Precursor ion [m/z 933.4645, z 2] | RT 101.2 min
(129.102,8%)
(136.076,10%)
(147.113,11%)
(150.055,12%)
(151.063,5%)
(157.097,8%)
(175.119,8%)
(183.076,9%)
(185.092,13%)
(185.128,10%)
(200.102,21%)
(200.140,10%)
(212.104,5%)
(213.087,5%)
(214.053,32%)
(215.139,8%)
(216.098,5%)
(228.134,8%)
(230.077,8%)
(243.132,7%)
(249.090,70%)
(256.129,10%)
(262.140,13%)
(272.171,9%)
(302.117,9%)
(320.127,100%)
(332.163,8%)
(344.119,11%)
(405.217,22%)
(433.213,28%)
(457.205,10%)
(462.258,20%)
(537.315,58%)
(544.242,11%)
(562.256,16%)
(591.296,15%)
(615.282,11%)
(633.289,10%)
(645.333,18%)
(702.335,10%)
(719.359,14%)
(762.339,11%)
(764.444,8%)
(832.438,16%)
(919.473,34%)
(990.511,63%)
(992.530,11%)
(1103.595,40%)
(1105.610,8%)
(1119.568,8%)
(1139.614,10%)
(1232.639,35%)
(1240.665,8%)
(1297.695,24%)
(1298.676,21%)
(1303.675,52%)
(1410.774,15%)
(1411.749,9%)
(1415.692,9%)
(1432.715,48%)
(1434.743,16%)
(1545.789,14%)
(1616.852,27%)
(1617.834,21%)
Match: TM(+15.99)ALEAEIASLQESLDK isolated at M+1 (prob. 99%)
Modified residues: oxidation on M2 | Monoisotopic mass: 1863.9136 Da | Explained intensity: 64% | Cleavages seen: 14 of 16 | Order taken from the database: T1-M2, S14-L15
Ions assigned: 320.127 b3+, 249.090 b2+, 990.511 y9+, 1303.675 y12+, 1432.715 y13+, 1103.595 y10+, 1232.639 y11+, 919.473 y8+, 433.213 b4+, 1616.852 y15+, 405.217 a4+, 462.258 y4+, 562.256 b5+, 832.438 y7+, 591.296 y5+, 719.359 y6+, 1545.789 y14+, 185.092 b2-CH4SO+, 262.140 y2+, 544.242 b5-H2O+, 615.282 b6-H2O+, 147.113 y1+, 762.339 b7+, 256.129 b3-CH4SO+, 633.289 b6+, 185.128 internal-AL, 702.335 y6-NH3+, 1415.692 y13-NH3+, 302.117 b3-H2O+, 332.163 internal-M(+15.99)AL, 129.102 y1-H2O+

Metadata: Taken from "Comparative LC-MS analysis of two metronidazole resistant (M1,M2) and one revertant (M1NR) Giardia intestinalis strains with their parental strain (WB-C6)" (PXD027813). The analysed material came from Giardia lamblia ATCC 50803. Sample conditions: material: trophozoite cells; medium: TYI-S-33; strain: WB-C6; genotype: parental, metronidazole sensitive. Protein digestion was performed with trypsin. Run on Q Exactive Plus, fragmented with HCD.